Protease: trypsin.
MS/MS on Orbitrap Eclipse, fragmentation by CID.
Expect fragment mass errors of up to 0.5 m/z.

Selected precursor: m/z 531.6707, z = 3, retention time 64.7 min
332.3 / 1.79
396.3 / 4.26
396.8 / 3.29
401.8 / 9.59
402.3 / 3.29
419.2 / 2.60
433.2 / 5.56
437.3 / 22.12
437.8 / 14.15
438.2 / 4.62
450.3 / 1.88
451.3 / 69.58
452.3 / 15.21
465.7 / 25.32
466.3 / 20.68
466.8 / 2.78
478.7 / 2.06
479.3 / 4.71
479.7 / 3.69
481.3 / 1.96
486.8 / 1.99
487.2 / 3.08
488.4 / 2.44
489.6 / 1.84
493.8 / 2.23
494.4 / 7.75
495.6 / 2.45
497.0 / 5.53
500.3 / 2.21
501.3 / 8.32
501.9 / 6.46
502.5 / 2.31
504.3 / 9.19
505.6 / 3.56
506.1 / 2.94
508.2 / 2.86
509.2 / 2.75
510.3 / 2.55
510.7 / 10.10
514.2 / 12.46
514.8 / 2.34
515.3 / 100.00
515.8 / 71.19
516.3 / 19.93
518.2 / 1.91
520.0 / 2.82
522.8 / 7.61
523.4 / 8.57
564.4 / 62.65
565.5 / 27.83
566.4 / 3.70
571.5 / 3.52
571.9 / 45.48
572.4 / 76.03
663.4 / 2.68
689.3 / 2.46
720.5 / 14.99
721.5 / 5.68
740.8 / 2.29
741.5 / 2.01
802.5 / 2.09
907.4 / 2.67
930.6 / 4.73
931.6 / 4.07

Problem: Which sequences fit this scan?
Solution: {"[TMTpro]-AQGQIAGVIK[TMTpro]": "99%"}

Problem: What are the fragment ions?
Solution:
- y1+, 451.3
- y2+, 564.4
- y3+, 663.4
- y4+, 720.5
- y5++, 396.3
- b2+, 504.3
- b4+, 689.3
- b5+, 802.5
- b5++, 401.8
- b6++, 437.3
- b7+, 930.6
- b7++, 465.7
- b8++, 515.3
- b9++, 571.9
- y1+ isotope, 452.3
- y2+ isotope, 565.5
- y4+ isotope, 721.5